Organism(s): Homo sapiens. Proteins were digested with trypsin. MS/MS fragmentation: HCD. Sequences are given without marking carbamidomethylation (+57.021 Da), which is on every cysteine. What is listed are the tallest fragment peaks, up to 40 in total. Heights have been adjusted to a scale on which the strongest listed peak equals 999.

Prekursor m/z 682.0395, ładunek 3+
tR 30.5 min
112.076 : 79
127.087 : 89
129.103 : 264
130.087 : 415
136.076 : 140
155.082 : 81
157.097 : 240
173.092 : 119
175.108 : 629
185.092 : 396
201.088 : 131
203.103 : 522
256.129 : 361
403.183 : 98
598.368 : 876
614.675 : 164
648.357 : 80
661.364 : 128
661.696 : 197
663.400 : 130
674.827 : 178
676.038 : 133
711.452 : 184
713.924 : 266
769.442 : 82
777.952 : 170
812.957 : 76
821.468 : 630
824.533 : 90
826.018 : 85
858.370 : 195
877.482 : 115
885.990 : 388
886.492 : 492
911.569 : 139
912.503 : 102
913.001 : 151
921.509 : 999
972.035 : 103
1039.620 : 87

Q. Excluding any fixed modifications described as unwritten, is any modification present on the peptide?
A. No, nothing to report.

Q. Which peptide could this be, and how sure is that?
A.
1. TTAESQTTGKQSLIPRTPK (99%)

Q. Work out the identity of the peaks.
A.
* 921.51 = y17++
* 598.37 = y5
* 821.47 = y15++
* 175.11 = a2
* 203.10 = b2
* 886.49 = y16++ M+1
* 130.09 = y1-NH3
* 185.09 = b2-H2O
* 885.99 = y16++
* 256.13 = b3-H2O
* 713.92 = y13++
* 129.10 = y1-H2O
* 711.45 = y6
* 777.95 = y14++
* 614.68 = y17+++
* 913.00 = y17-NH3++
* 911.57 = y8
* 676.04 = parent-H2O+++
* 201.09 = int(AE)
* 663.40 = y12++
* 173.09 = int(TA)
* 877.48 = y16-NH3++
* 972.04 = y18++
* 912.50 = y17-H2O++
* 403.18 = b4
* 824.53 = y7
* 1039.62 = y9
* 769.44 = y14-NH3++
* 155.08 = int(TA-H2O)
* 648.36 = y18+++
* 812.96 = y15-NH3++